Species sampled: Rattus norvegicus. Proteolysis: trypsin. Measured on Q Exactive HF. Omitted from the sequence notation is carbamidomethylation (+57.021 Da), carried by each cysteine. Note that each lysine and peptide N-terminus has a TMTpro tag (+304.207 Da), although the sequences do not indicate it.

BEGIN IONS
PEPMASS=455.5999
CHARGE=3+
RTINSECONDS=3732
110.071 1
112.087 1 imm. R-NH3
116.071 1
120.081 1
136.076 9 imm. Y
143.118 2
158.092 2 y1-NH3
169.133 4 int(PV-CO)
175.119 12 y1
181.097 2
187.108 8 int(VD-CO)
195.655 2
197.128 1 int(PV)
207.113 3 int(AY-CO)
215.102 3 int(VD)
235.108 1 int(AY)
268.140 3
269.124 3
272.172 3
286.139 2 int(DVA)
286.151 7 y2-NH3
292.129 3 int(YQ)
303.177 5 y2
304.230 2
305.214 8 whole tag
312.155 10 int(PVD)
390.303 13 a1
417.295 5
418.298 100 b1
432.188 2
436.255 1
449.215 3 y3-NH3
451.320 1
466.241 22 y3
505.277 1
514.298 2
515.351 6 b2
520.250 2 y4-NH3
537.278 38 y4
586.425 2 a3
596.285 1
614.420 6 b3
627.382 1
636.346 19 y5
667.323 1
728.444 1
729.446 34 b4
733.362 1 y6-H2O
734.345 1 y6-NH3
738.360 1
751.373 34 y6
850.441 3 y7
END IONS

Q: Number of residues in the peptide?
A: The peptide has 9 residues.

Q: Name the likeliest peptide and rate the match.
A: LPVDVAYQR (secure, 99%)